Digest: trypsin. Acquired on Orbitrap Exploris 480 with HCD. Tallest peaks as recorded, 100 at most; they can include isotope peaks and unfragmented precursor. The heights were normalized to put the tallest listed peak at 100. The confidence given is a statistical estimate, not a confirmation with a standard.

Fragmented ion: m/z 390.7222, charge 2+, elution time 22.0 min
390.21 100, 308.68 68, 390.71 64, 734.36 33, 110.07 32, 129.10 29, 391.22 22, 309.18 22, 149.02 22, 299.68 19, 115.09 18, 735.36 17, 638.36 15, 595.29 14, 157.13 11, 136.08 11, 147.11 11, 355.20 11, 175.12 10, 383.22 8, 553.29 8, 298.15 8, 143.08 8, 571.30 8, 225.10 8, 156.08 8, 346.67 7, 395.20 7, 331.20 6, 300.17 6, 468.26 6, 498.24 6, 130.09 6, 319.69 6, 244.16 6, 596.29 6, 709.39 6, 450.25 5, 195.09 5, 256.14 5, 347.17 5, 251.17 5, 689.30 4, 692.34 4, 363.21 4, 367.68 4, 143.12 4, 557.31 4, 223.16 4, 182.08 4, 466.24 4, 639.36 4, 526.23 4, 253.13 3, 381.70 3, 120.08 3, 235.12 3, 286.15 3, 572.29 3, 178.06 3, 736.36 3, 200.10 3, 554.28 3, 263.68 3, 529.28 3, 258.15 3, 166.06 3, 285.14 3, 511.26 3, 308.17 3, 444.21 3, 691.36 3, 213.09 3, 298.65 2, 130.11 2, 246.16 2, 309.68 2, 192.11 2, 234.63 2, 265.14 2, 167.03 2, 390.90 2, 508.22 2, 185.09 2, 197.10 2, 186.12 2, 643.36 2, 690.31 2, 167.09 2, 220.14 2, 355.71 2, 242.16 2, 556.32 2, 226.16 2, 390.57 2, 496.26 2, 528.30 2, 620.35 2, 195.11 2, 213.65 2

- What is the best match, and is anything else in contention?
  * AAGIHSPK [secure]

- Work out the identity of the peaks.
  m/z 110.07: imm. H
m/z 129.10: y1-18
m/z 115.09: a2
m/z 638.36: y6
m/z 147.11: y1
m/z 355.20: y7^2+
m/z 143.08: b2
m/z 395.20: int(GIHS)
m/z 331.20: y3
m/z 468.26: y4
m/z 130.09: y1-17
m/z 319.69: y6^2+
m/z 244.16: y2
m/z 709.39: y7
m/z 450.25: b5
m/z 639.36: y6 isotope
m/z 200.10: b3
m/z 308.17: int(GIH)
m/z 130.11: y1-18 isotope
m/z 234.63: y4^2+
m/z 355.71: y7^2+ isotope
m/z 226.16: y2-18
m/z 620.35: y6-18

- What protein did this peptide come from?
  Zgc:162816 protein (zgc:162816, A4QP35), residues 176 to 183.

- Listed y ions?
  y1, y2, y3, y4, y6 and y7.